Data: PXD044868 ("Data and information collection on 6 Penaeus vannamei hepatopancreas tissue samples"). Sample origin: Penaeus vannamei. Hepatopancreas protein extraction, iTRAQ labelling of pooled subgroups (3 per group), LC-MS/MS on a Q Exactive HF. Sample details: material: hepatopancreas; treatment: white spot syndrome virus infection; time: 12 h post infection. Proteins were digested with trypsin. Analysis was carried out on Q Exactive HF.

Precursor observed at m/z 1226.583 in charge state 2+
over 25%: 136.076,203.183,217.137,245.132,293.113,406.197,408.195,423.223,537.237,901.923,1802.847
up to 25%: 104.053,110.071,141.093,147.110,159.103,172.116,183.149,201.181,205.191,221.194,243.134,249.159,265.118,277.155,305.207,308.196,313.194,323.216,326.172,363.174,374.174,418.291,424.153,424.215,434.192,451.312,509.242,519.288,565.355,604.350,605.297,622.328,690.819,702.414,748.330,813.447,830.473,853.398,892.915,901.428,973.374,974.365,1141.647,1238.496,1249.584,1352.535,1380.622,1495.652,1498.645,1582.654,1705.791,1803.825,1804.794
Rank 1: MLYELPPLDMGSC[+57.0215]DQHNK[+304.2054]
Reliability: secure
Other possibilities: nothing close
Explained intensity: 70%; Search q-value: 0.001; Protein match: Uncharacterized protein (C7M84_022160, A0A3R7PF32); Position in protein: 57-74; Organism: Penaeus vannamei
Annotated peaks:
  104.053 imm. M
  110.071 imm. H
  136.076 imm. Y
  217.137 a2
  243.134 int(EL)
  245.132 b2
  249.159 int(LY-CO)
  265.118 int(YE-CO)
  277.155 int(LY)
  293.113 int(YE)
  308.196 int(LPP)
  326.172 int(PLD)
  406.197 int(LYE)
  408.195 b3
  423.223 int(PPLD)
  451.312 y1
  509.242 a4
  537.237 b4
  565.355 y2
  690.819 y9 2+
  702.414 y3
  748.330 y10 2+
  813.447 y4-NH3
  830.473 y4
  853.398 y12 2+
  892.915 y13-H2O 2+
  901.923 y13 2+
  1249.584 y8
  1380.622 y9
  1495.652 y10
  1705.791 y12
  1802.847 y13